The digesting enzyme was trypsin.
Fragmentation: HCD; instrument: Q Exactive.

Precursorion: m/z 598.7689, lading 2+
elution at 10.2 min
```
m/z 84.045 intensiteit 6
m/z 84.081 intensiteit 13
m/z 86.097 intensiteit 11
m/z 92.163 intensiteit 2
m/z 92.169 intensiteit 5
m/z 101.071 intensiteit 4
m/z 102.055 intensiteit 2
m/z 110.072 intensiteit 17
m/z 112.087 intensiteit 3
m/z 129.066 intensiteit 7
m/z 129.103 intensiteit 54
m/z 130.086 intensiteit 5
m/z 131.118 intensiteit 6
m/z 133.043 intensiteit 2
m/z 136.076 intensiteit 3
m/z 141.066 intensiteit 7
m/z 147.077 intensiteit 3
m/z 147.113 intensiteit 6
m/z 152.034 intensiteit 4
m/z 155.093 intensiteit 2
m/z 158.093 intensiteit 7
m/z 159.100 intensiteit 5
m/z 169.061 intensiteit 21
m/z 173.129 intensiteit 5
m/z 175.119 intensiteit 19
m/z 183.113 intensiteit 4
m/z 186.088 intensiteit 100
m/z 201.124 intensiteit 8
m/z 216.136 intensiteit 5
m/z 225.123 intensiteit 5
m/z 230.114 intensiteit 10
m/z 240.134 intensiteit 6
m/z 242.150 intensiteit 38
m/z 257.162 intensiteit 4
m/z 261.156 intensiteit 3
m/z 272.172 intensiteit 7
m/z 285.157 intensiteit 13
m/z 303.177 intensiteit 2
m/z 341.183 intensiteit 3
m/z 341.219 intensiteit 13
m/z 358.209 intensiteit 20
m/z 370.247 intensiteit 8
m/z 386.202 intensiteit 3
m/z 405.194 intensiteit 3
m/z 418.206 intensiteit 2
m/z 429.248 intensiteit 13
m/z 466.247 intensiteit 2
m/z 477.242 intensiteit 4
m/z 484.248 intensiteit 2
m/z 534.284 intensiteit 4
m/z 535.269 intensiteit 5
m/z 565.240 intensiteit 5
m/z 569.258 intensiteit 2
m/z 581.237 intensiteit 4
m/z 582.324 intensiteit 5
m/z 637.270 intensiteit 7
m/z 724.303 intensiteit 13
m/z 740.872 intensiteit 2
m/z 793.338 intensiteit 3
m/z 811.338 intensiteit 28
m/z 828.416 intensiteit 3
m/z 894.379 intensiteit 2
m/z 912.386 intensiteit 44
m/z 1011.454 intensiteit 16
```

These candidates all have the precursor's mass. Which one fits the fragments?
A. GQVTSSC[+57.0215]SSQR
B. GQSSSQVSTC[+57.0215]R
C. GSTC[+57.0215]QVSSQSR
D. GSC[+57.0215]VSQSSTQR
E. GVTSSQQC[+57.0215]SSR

Answer: A
Counting the matched b and y ions gives 11 for A, 3 for B, 2 for C, 3 for D and 2 for E.

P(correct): 0.99
Peaks accounted for:
| m/z | ion |
|---|---|
| 175.119 | y1 |
| 303.177 | y2 |
| 477.242 | y4 |
| 637.270 | y5 |
| 724.303 | y6 |
| 811.338 | y7 |
| 912.386 | y8 |
| 1011.454 | y9 |
| 186.088 | b2 |
| 285.157 | b3 |
| 386.202 | b4 |
| 169.061 | b2-NH3 |
| 158.093 | a2 |
| 257.162 | a3 |
| 358.209 | a4 |
| 173.129 | internal VT-CO |
| 183.113 | internal VT-H2O |
| 201.124 | internal VT |
| 84.045 | Imm-Q-NH3 |
| 101.071 | Imm-Q |
| 112.087 | Imm-R-NH3 |
| 133.043 | Imm-C(cam) |